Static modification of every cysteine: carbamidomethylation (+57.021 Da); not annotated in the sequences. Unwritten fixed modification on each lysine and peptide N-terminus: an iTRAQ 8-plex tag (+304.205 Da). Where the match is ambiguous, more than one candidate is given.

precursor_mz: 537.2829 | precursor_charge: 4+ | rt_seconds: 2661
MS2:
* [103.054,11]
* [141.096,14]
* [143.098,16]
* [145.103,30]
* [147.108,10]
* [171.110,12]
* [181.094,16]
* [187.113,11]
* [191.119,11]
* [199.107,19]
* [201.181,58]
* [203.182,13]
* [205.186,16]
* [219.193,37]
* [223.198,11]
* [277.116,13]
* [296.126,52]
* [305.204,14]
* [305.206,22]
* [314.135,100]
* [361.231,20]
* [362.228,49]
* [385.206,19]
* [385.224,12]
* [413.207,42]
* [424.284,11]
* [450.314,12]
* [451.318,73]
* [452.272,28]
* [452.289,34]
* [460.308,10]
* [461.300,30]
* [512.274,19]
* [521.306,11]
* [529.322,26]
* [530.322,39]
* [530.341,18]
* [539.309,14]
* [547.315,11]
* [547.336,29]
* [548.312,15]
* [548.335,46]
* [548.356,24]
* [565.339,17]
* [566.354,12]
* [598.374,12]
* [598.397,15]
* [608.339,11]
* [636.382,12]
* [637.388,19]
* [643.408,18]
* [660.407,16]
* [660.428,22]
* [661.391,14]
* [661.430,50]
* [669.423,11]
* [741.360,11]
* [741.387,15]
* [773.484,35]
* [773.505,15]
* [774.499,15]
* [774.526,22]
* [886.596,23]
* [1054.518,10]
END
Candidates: {"FSSDQNAFFEAFK": 0.90}
PTMs: only the fixed ones; Formula: C86[13C]14H144N22[15N]2O28; Error: +1.5 ppm; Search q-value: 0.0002; From protein: peroxidase (Ahy_A04g020868, A0A445DIV1); Organism: Arachis hypogaea; Stretches of unproven order: S3-D4, Q5-A7, F8-E10
Ions assigned: 451.32 y1, 598.40 y2, 669.42 y3, 452.29 b1, 539.31 b2, 741.36 b4, 1054.52 b7, 521.31 b2-H2O, 608.34 b3-H2O, 424.28 a1

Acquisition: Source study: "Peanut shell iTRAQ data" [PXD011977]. organism=Arachis hypogaea. Experimental condition: run type: fraction series; material: shell; extract: high-pH reversed-phase peptide fraction; itraq channels: mixed treatment conditions. The digesting enzyme was trypsin. Mass spectrometer used: TripleTOF 5600.